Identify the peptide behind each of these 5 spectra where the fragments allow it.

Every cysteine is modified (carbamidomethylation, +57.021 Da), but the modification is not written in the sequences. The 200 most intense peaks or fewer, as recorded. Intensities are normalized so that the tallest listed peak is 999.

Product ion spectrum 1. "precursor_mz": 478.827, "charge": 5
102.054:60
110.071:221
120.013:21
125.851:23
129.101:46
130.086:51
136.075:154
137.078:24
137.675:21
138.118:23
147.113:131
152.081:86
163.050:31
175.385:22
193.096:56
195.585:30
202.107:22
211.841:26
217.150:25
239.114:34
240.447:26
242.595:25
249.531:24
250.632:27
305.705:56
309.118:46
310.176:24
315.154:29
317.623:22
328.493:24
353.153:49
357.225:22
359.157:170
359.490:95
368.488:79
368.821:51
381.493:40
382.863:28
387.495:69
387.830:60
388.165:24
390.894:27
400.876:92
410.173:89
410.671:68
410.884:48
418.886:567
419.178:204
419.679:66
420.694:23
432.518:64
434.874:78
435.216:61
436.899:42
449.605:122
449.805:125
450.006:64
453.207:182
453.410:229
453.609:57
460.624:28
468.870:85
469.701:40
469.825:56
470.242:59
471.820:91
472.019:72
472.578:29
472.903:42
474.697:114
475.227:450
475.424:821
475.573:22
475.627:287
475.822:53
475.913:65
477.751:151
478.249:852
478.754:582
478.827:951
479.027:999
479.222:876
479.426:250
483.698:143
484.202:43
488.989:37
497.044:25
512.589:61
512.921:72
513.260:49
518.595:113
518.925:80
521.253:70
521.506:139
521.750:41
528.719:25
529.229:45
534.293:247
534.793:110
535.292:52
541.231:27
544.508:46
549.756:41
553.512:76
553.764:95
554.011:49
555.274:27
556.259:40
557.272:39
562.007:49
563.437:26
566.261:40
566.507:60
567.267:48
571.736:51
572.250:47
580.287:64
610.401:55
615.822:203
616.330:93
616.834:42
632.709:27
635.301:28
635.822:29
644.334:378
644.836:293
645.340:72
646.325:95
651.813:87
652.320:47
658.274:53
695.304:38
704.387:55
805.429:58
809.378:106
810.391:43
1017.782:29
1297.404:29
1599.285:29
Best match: (ac)-HEERQDEHGYISRCFTRK
Chance of being right: 0.90
Peak identities: [(102.054, "imm. E"), (110.071, "imm. H"), (129.101, "y1-H2O"), (130.086, "y1-NH3"), (136.075, "imm. Y"), (137.078, "imm. Y iso1"), (147.113, "y1"), (152.081, "a1"), (309.118, "b2"), (353.153, "b5-NH3 2+"), (357.225, "int(ISR)"), (368.488, "b8 3+"), (368.821, "b8 3+ iso1"), (387.495, "b9 3+"), (387.830, "b9 3+ iso1"), (388.165, "b9 3+ iso2"), (410.884, "y9 3+"), (419.178, "b6 2+"), (419.679, "b6 2+ iso1"), (474.697, "b7-H2O 2+"), (475.227, "precursor-H2O 5+"), (475.424, "precursor-NH3 5+"), (475.627, "precursor-NH3 5+ iso1"), (478.827, "precursor 5+"), (479.027, "precursor 5+ iso1"), (483.698, "b7 2+"), (484.202, "b7 2+ iso1"), (518.595, "y12 3+"), (518.925, "y12 3+ iso1"), (534.293, "y8 2+"), (534.793, "y8 2+ iso1"), (535.292, "y8 2+ iso2"), (571.736, "b9-H2O 2+"), (615.822, "y9 2+"), (616.330, "y9 2+ iso1"), (616.834, "y9 2+ iso2"), (635.822, "y10-NH3 2+"), (644.334, "y10 2+"), (644.836, "y10 2+ iso1"), (645.340, "y10 2+ iso2")]

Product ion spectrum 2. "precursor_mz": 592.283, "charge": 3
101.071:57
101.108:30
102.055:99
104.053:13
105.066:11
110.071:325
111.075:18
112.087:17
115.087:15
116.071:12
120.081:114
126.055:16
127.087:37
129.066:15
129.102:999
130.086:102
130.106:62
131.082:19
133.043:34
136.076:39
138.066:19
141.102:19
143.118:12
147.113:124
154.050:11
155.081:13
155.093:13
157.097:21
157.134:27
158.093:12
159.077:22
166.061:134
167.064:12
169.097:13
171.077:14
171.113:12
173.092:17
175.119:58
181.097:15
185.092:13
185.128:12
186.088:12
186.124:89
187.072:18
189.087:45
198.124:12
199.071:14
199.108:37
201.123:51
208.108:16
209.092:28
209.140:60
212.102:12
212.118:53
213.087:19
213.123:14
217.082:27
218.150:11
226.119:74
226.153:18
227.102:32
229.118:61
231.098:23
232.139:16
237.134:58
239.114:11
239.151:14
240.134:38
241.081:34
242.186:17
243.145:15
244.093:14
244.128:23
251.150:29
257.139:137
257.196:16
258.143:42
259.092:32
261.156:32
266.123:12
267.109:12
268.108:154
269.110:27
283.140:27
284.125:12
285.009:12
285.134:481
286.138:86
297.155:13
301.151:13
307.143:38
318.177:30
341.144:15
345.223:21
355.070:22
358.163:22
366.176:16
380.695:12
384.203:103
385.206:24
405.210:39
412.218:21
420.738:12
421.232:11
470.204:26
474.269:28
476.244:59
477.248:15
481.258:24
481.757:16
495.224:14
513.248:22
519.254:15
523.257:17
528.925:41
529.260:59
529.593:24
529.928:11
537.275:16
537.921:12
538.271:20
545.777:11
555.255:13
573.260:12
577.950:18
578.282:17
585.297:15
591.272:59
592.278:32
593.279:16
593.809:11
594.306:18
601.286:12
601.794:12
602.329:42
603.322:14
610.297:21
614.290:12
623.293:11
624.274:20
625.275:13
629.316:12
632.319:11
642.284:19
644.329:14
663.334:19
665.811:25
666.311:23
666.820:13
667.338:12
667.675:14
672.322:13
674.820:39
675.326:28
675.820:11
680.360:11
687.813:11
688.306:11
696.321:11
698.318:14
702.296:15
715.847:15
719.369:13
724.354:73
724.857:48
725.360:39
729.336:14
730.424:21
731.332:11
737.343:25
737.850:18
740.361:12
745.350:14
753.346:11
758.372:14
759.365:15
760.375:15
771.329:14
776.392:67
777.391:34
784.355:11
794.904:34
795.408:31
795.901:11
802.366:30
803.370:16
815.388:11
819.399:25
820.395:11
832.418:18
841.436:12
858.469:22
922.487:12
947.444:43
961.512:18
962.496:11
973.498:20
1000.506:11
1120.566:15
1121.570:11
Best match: (carb)-FHVEEEGKGKDASGNK
Chance of being right: 0.70
Could also be: FHVEEEGK(carb)GKDASGNK (0.25); FHVEEEGKGK(carb)DASGNK (0.05)
Positional isomers that this scan does not fully resolve.
Peak identities for the first candidate: [(101.108, "imm. K"), (102.055, "imm. E"), (110.071, "imm. H"), (111.075, "imm. H iso1"), (120.081, "imm. F"), (129.102, "y1-H2O"), (130.086, "y1-NH3"), (130.106, "y1-H2O iso1"), (131.082, "y2 2+"), (147.113, "y1"), (243.145, "y2-H2O"), (244.128, "y2-NH3"), (261.156, "y2"), (301.151, "y3-NH3"), (318.177, "y3"), (358.163, "int(VEE)"), (366.176, "int(HVE)"), (405.210, "y4"), (476.244, "y5"), (477.248, "y5 iso1"), (481.258, "y10 2+"), (481.757, "y10 2+ iso1"), (528.925, "y15 3+"), (529.260, "y15 3+ iso1"), (529.593, "y15 3+ iso2"), (529.928, "y15 3+ iso3"), (545.777, "y11 2+"), (573.260, "y6-H2O"), (610.297, "y12 2+"), (665.811, "y13-H2O 2+"), (666.311, "y13-H2O 2+ iso1"), (674.820, "y13 2+"), (675.326, "y13 2+ iso1"), (715.847, "y14-NH3 2+"), (719.369, "y7"), (724.354, "y14 2+"), (724.857, "y14 2+ iso1"), (725.360, "y14 2+ iso2"), (729.336, "b13 2+"), (758.372, "y8-H2O"), (759.365, "y8-NH3"), (760.375, "y8-NH3 iso1"), (776.392, "y8"), (777.391, "y8 iso1"), (961.512, "y10")]

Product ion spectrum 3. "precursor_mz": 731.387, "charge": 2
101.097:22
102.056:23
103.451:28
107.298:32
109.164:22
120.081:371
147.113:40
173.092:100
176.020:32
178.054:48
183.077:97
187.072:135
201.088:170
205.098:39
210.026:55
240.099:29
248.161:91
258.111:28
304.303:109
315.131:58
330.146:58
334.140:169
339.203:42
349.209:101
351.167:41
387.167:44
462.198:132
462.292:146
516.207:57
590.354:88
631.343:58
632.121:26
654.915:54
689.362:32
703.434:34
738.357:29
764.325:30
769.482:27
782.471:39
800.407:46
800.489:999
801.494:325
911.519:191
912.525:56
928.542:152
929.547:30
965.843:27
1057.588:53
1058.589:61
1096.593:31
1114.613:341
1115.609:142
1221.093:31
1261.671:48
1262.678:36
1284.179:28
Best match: EAFGEQPLQLTTK
Chance of being right: 0.99
Peak identities: [(102.056, "a1"), (120.081, "imm. F"), (147.113, "y1"), (173.092, "a2"), (183.077, "b2-H2O"), (187.072, "int(GE)"), (201.088, "b2"), (205.098, "int(FG)"), (248.161, "y2"), (315.131, "int(GEQ)"), (330.146, "b3-H2O"), (334.140, "int(FGE)"), (339.203, "int(QPL)"), (349.209, "y3"), (387.167, "b4-H2O"), (462.198, "int(FGEQ)"), (462.292, "y4"), (516.207, "b5-H2O"), (590.354, "y5"), (631.343, "y11 2+"), (703.434, "y6"), (782.471, "y7-H2O"), (800.489, "y7"), (801.494, "y7 iso1"), (911.519, "y8-NH3"), (912.525, "y8-NH3 iso1"), (928.542, "y8"), (929.547, "y8 iso1"), (1057.588, "y9"), (1058.589, "y9 iso1"), (1096.593, "y10-H2O"), (1114.613, "y10"), (1115.609, "y10 iso1"), (1261.671, "y11"), (1262.678, "y11 iso1")]

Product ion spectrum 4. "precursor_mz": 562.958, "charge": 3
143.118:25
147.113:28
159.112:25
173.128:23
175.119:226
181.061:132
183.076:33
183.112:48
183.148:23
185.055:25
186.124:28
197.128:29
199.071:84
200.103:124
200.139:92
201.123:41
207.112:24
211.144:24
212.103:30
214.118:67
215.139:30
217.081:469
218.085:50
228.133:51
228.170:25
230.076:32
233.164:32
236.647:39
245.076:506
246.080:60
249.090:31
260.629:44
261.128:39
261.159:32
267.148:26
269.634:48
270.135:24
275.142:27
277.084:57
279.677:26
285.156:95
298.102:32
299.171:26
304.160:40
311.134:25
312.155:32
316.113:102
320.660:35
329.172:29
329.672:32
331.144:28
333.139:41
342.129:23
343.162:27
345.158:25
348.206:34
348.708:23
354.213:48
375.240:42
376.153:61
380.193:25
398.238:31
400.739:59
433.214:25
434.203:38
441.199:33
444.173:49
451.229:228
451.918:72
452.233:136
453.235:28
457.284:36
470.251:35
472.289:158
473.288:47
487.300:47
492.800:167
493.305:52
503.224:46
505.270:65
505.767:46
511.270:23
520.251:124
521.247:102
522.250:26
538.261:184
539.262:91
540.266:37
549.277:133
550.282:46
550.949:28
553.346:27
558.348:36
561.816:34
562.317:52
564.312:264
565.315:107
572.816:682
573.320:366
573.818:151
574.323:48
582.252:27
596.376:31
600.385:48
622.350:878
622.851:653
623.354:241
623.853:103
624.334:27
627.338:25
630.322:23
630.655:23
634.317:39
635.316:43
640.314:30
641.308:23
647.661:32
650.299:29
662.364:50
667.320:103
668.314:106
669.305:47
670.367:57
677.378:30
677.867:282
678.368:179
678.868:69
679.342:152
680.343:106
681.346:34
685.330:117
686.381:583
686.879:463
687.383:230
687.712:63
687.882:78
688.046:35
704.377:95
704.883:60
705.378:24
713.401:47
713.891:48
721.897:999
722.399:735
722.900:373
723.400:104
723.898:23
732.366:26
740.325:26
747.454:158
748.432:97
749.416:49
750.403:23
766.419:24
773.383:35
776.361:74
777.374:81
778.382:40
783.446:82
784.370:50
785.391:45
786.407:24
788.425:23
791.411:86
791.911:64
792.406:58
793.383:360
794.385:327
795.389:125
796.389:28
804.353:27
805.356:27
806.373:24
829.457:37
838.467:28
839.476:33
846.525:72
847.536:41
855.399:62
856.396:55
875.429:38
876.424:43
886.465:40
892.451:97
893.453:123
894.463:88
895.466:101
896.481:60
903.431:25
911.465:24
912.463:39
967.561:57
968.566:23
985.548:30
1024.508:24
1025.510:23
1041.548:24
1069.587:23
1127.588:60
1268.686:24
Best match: DEAQVCAIIERVQR
Chance of being right: 0.99
Peak identities: [(175.119, "y1"), (200.103, "int(AQ)"), (200.139, "int(QV-CO)"), (217.081, "a2"), (218.085, "a2 iso1"), (228.133, "int(QV)"), (245.076, "b2"), (246.080, "b2 iso1"), (279.677, "y4 2+"), (298.102, "b3-H2O"), (299.171, "int(AQV)"), (316.113, "b3"), (331.144, "int(VCA)"), (345.158, "int(CAI)"), (400.739, "y6 2+"), (444.173, "b4"), (457.284, "y7 2+"), (492.800, "y8 2+"), (493.305, "y8 2+ iso1"), (558.348, "y4"), (572.816, "y9 2+"), (573.320, "y9 2+ iso1"), (573.818, "y9 2+ iso2"), (574.323, "y9 2+ iso3"), (622.350, "y10 2+"), (622.851, "y10 2+ iso1"), (623.354, "y10 2+ iso2"), (623.853, "y10 2+ iso3"), (670.367, "y5-NH3"), (677.378, "y11-H2O 2+"), (677.867, "y11-NH3 2+"), (678.368, "y11-NH3 2+ iso1"), (678.868, "y11-NH3 2+ iso2"), (686.381, "y11 2+"), (686.879, "y11 2+ iso1"), (687.383, "y11 2+ iso2"), (687.882, "y11 2+ iso3"), (721.897, "y12 2+"), (722.399, "y12 2+ iso1"), (722.900, "y12 2+ iso2"), (723.400, "y12 2+ iso3"), (783.446, "y6-NH3"), (967.561, "y8-NH3"), (968.566, "y8-NH3 iso1"), (1127.588, "y9-NH3")]

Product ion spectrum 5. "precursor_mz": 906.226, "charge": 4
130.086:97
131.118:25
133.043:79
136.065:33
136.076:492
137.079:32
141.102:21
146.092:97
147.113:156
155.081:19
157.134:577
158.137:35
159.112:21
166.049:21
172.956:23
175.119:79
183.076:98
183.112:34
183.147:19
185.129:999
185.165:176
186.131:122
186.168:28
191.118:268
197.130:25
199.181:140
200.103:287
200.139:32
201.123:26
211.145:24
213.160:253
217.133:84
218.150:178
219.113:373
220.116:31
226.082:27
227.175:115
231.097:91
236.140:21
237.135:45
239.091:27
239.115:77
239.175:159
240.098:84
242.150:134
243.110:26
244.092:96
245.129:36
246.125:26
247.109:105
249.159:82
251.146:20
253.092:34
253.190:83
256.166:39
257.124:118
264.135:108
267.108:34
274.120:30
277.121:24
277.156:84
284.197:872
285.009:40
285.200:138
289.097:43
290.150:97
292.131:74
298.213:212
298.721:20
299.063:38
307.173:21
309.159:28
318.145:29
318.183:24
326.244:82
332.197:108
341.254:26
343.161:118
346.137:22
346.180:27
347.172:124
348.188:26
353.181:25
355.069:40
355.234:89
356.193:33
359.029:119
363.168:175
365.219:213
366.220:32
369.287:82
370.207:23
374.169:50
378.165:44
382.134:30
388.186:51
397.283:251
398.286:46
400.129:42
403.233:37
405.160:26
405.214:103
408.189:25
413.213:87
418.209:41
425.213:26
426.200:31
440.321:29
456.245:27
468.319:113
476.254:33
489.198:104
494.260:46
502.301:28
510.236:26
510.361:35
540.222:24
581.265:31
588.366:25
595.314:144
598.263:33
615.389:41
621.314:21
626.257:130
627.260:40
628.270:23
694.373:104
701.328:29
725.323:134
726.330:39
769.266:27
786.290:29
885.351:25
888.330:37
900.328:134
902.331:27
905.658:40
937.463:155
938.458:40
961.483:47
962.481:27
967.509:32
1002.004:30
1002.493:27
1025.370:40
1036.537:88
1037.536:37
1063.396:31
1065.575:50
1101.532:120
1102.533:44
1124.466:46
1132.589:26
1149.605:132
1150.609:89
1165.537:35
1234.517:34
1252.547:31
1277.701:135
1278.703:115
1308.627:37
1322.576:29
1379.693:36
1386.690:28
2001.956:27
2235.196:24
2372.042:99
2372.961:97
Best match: ALVLIAFAQYLQQCPFEDHVKLVNEVTEFAK picked at isotope +1
Chance of being right: 0.85
Could also be: anything else (0.15)
Peak identities: [(130.086, "y1-NH3"), (133.043, "imm. C(cam)"), (136.076, "imm. Y"), (137.079, "imm. Y iso1"), (147.113, "y1"), (157.134, "a2"), (158.137, "a2 iso1"), (183.112, "y3 2+"), (185.129, "b2"), (185.165, "int(LV-CO)"), (186.131, "b2 iso1"), (186.168, "int(LV-CO) iso1"), (191.118, "int(AF-CO)"), (199.181, "int(LI-CO)"), (200.103, "int(AQ)"), (200.139, "y2-H2O"), (201.123, "y2-NH3"), (213.160, "int(LV)"), (217.133, "int(PF-CO)"), (218.150, "y2"), (219.113, "int(AF)"), (220.116, "int(AF) iso1"), (226.082, "int(NE-H2O)"), (227.175, "int(LI)"), (231.097, "int(TE)"), (237.135, "int(HV)"), (242.150, "int(LQ)"), (244.092, "int(NE)"), (245.129, "int(PF)"), (249.159, "int(YL-CO)"), (253.092, "int(DH)"), (257.124, "int(QQ)"), (264.135, "int(QY-CO)"), (277.156, "int(YL)"), (284.197, "b3"), (285.200, "b3 iso1"), (289.097, "int(QC)"), (290.150, "int(AFA)"), (292.131, "int(QY)"), (298.213, "int(LIA)"), (326.244, "int(LVL)"), (332.197, "int(IAF)"), (341.254, "int(VKL)"), (343.161, "int(VNE)"), (347.172, "int(FAQ)"), (348.188, "y3-NH3"), (363.168, "int(AQY)"), (365.219, "y3"), (366.220, "y3 iso1"), (369.287, "a4"), (370.207, "int(LQQ)"), (374.169, "int(PFE)"), (378.165, "int(TEF)"), (382.134, "int(EDH)"), (397.283, "b4"), (398.286, "b4 iso1"), (403.233, "int(IAFA)"), (405.160, "int(CPF)"), (405.214, "int(QYL)"), (418.209, "int(AFAQ)"), (440.321, "int(VKLV)"), (456.245, "int(LVNE)"), (476.254, "y4-H2O"), (489.198, "int(PFED)"), (494.260, "y4"), (510.236, "int(FAQY)"), (510.361, "b5"), (595.314, "y5"), (626.257, "int(PFEDH)"), (627.260, "int(PFEDH) iso1"), (694.373, "y6"), (725.323, "int(PFEDHV)"), (726.330, "int(PFEDHV) iso1"), (937.463, "y8"), (1036.537, "y9"), (1037.536, "y9 iso1"), (1132.589, "y10-NH3"), (1149.605, "y10"), (1150.609, "y10 iso1"), (1277.701, "y11"), (1278.703, "y11 iso1")]

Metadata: Organism: Homo sapiens. Cleaved with trypsin. Fragmentation: HCD.